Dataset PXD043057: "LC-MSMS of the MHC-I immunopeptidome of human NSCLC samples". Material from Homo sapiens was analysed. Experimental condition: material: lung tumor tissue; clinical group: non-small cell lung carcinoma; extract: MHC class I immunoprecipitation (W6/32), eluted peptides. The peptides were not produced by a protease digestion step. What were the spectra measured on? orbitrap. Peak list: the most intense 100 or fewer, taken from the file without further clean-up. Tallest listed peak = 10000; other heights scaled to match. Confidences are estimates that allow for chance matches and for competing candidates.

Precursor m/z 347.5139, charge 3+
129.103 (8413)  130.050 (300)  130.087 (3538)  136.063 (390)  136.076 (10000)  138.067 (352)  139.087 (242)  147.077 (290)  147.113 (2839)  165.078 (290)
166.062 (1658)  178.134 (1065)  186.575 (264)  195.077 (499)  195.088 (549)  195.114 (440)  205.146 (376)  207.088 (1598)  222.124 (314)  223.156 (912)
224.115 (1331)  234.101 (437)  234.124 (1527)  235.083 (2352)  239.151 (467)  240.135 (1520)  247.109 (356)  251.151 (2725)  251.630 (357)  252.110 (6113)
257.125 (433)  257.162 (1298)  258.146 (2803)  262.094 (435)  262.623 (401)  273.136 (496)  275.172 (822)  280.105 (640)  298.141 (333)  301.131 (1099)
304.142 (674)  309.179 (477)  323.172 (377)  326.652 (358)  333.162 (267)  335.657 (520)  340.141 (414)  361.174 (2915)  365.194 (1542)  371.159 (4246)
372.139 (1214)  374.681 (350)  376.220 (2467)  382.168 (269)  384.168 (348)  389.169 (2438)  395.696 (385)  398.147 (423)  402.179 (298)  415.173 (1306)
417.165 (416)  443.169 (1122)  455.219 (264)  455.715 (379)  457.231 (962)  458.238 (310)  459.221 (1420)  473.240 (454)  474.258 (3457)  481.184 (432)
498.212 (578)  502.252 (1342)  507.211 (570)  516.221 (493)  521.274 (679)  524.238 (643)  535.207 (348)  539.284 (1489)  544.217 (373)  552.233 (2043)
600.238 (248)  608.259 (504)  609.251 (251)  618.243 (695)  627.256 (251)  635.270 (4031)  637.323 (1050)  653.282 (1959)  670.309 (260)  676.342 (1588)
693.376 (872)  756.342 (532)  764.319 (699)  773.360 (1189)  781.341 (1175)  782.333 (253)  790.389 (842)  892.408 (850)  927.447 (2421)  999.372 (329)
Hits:
1. LHNHYTQK 99%
Molecular formula: C46H69N15O13 | Monoisotopic mass: 1039.5199 Da | Explained intensity: 50% | Precursor neutral mass: 1039.520 Da | Order taken from the database: none
Peaks accounted for:
mz,ion
129.103,y1-18
130.087,y1-17
136.076,imm Y
147.113,y1
223.156,a2
251.151,b2
251.630,b4^2
257.162,y2-18
258.146,y2-17
275.172,y2
333.162,b5^2
365.194,b3
374.681,b6-18^2
376.220,y3
384.168,int HYT-18
389.169,int HNH
395.696,y6^2
402.179,int HYT
415.173,int NHY
455.219,y7-18^2
455.715,y7-17^2
474.258,a4
502.252,b4
516.221,int NHYT
521.274,y4-18
539.284,y4
552.233,int HNHY
676.342,y5
773.360,y6-17
790.389,y6
927.447,y7